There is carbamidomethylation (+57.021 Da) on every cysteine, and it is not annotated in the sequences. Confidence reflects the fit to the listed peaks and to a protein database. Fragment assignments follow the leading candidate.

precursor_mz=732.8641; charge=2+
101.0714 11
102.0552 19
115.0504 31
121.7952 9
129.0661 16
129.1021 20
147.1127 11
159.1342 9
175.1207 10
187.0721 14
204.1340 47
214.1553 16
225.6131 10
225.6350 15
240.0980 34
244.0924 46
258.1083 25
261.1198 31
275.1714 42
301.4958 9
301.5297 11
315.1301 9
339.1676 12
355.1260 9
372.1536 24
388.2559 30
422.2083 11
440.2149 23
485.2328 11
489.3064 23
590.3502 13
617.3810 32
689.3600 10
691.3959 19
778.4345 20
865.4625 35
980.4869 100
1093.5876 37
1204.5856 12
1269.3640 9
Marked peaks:
147.11	y1+ +K
204.13	y2+ +G
275.17	y3+ +A
388.26	y4+ +L
489.31	y5+ +T
590.35	y6+ +T
691.40	y7+ +T
778.43	y8+ +S
865.46	y9+ +S
980.49	y10+ +D
1093.59	y11+ +L
115.05	b2+ +GG
244.09	b3+ +E
372.15	b4+ +Q
485.23	b5+ +L
129.10	y1-H2O+
355.13	b4-NH3+
129.07	int AG
187.07	int GE
240.10	int EQ-H2O
258.11	int EQ
315.13	int GEQ
101.07	imm. Q
102.06	imm. E
Plausible peptides: {"GGEQLDSSTTTLAGK": "secure, 99%"}
Modifications: none | Chemical formula: C59H101N17O26 | Precursor mass error: +2.2 ppm | Intensity explained: 74% | Bonds covered: 13 of 14 | Neutral mass: 1463.714 Da

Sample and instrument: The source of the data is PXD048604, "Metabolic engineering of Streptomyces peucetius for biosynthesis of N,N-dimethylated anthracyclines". organism=Streptomyces peucetius subsp. caesius. Digest: trypsin. Mass spectrometer Q Exactive HF, fragmentation HCD.